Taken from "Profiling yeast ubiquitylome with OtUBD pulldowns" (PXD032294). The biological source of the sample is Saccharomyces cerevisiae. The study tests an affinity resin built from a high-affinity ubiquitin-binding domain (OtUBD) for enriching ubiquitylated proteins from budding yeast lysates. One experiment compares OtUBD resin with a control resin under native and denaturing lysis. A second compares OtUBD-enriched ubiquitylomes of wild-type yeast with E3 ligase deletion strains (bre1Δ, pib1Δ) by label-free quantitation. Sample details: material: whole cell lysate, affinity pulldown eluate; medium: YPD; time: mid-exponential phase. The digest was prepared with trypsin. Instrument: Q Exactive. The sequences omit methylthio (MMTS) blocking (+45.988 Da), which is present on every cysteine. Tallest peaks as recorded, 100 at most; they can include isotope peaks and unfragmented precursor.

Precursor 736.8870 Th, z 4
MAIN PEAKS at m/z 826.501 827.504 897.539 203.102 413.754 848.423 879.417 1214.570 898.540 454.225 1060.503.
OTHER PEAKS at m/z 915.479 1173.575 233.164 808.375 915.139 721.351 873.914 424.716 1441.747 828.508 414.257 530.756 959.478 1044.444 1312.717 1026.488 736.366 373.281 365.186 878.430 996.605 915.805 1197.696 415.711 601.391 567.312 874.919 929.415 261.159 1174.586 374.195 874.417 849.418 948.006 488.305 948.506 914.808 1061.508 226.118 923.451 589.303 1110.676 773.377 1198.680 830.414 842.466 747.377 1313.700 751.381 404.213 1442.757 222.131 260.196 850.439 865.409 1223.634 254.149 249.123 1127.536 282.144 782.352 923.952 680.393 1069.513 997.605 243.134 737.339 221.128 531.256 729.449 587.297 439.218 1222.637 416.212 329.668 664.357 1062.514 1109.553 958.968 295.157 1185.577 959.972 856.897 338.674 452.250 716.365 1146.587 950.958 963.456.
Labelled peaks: 260.196 y2, 373.281 y3, 488.305 y4, 601.391 y5, 729.449 y6, 826.501 y7, 413.754 y7++, 897.539 y8, 996.605 y9, 1312.717 y12, 1441.747 y13, 948.006 y17++, 914.808 y26+++, 203.102 b2, 878.430 b9, 282.144 b3-H2O, 850.439 a9, 452.250 internal PPASV, 454.225 internal PQLD, 567.312 internal PQLDL, 589.303 internal PPASVH, 680.393 internal PQLDLL, 414.257 y7++ isotope, 827.504 y7 isotope, 828.508 y7 2nd isotope, 898.540 y8 isotope, 915.139 y26+++ isotope, 915.479 y26+++ 2nd isotope, 915.805 y26+++ 3rd isotope, 948.506 y17++ isotope, 997.605 y9 isotope, 1442.757 y13 isotope
Peptide: TTPPASVHSATPDIKEDSNVAPQLDLLK
Confidence: 99%
Could also be: none found
Mods: none
Molecular formula: C128H210N34O45
Calculated mass: 2943.5189 Da
Backbone bonds with an ion: 13 of 27
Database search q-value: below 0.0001
Organism: Saccharomyces cerevisiae
Order taken from the database: P3-S9, A10-T11, P12-K15, D17-N19, L27-K28